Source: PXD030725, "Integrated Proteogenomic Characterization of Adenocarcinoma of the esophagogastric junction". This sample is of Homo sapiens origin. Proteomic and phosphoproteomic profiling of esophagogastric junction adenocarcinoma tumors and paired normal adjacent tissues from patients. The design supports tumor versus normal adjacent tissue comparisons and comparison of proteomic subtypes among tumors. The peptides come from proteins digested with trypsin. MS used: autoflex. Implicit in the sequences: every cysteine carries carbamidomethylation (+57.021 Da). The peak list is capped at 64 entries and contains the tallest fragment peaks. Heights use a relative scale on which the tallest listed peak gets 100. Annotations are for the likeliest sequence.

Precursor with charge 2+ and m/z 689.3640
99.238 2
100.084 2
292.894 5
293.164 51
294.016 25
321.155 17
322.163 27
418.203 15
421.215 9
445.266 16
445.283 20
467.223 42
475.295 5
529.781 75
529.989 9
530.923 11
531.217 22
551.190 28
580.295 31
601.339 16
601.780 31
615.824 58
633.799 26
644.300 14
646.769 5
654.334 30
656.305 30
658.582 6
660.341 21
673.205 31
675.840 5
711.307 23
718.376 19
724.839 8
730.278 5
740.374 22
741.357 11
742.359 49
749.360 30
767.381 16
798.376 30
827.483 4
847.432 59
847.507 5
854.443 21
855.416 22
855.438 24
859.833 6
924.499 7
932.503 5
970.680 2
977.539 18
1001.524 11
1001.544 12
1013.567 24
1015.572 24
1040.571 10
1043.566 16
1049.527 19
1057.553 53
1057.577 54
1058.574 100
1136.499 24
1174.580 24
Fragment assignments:
445.28: y4
718.38: y6
847.43: y7
1057.58: y9
321.16: b2
660.34: b5
1174.58: b9
293.16: a2
Sequence: [+26.0157]-FFPLESWQIGK
Conf.: 0.70
Close rivals: something unlisted 0.30
Precursor neutral mass: 1376.713 Da